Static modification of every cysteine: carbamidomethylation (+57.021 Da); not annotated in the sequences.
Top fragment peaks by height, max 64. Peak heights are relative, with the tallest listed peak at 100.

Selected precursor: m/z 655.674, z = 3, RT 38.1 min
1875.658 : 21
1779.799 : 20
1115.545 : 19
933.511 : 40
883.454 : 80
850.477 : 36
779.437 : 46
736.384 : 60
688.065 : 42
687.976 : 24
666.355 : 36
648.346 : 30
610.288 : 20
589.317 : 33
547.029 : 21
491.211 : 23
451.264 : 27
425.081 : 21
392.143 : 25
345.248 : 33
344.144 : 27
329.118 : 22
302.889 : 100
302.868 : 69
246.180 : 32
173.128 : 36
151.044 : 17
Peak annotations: {"y3++": 173.128, "y2": 246.180, "internal DEV": 344.144, "y3": 345.248, "internal FDE": 392.143, "b4": 451.264, "internal FDEV": 491.211, "y5": 589.317, "b6-H2O": 648.346, "b6": 666.355, "y6": 736.384, "b7": 779.437, "b8": 850.477, "y7": 883.454, "b9-H2O": 933.511, "y9": 1115.545}
What it could be:
  SLLHSQLATMFFDEVVK: 99%
Theoretical neutral mass: 1964.0077 Da
Matched intensity: 61%
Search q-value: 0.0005
Protein match: Coenzyme Q-binding protein COQ10 homolog B, mitochondrial (Coq10a, E9Q3H6)
Location: 211-227

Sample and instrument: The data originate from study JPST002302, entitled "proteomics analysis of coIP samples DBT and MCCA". Species of origin: Mus musculus. Recorded for this sample: genotype: wild type; treatment: anti-DBT antibody pull-down. Peptides were generated by digestion with trypsin. MS2 spectra: HCD, acquired on Q Exactive.